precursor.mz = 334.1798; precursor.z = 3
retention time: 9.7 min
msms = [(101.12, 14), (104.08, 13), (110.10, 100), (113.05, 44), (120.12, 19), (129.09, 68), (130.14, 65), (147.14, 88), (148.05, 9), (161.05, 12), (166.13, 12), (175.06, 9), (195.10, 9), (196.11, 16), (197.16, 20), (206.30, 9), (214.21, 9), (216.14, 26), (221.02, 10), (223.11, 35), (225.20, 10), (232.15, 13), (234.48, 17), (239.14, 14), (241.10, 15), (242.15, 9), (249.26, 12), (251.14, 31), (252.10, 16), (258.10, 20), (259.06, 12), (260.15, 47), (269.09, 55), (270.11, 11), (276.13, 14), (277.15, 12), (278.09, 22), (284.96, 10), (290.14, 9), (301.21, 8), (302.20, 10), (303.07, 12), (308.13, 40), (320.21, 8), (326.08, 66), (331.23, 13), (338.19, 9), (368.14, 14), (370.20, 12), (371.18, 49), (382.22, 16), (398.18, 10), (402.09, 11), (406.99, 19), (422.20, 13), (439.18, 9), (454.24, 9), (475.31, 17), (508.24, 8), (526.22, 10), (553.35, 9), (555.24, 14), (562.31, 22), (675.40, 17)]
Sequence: GMHISSQIK
Estimated confidence: near certain
Formula: C42H73N13O13S | Calculated monoisotopic mass: 999.5172 Da | Share of listed intensity explained: 45% | Cleavages seen: 6 of 8 | Organism: Homo sapiens | Precursor neutral mass: 999.518 Da | Order not shown by the fragments: G1-M2, S6-Q7
Annotation: 104.08 immonium M | 110.10 immonium H | 129.09 y1-H2O | 147.14 y1 | 161.05 a2 | 260.15 y2 | 308.13 b3-H2O | 326.08 b3 | 338.19 y6^2 | 370.20 y3-H2O | 371.18 b7^2 | 406.99 y7^2 | 439.18 b4 | 475.31 y4 | 508.24 b5-H2O | 526.22 b5 | 562.31 y5 | 675.40 y6

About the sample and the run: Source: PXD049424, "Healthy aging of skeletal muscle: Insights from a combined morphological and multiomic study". Biological source: Homo sapiens. The sample: material: skeletal muscle biopsy; clinical group: healthy (no neuromuscular disorder); extract: whole tissue protein lysate, tryptic digest. The proteins were cleaved with trypsin. Setup: Orbitrap Fusion Lumos, HCD. Fragment masses are of low resolution, good to about 0.5 m/z.